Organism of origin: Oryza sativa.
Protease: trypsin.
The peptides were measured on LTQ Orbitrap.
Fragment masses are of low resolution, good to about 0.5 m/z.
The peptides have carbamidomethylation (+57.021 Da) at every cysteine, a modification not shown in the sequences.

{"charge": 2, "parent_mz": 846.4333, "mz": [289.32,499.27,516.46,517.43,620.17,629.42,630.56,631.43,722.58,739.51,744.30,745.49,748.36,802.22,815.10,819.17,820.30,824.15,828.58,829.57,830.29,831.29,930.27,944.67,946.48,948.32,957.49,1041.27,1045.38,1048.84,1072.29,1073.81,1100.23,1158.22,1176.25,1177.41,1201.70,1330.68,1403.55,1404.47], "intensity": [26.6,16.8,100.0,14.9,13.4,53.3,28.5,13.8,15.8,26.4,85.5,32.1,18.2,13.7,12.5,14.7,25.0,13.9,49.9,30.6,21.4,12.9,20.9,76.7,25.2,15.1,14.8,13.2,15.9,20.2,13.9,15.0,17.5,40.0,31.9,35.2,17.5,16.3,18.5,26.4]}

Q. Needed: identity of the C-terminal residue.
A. R, arginine.

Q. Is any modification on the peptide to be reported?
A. The answer is no.

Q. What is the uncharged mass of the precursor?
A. It is 1690.852 Da, since (m/z − 1.00728) × 2 gives that value.

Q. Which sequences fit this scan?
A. ITFEEQVTDINLNR, 99%

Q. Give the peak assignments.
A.
* 289.32 = y2+ +NR
* 516.46 = y4+ +NL
* 629.42 = y5+ +I
* 744.30 = y6+ +D
* 944.67 = y8+ +VT
* 1201.70 = y10+ +EQ
* 1330.68 = y11+ +E
* 739.51 = y12++ +F
* 620.17 = b5+
* 748.36 = b6+ +Q
* 948.32 = b8+ +VT
* 1403.55 = b12+
* 499.27 = y4-NH3+
* 830.29 = b7-NH3+
* 1045.38 = b9-H2O+
* 517.43 = y4+ M+1
* 630.56 = y5+ M+1
* 745.49 = y6+ M+1
* 831.29 = b7-NH3+ M+1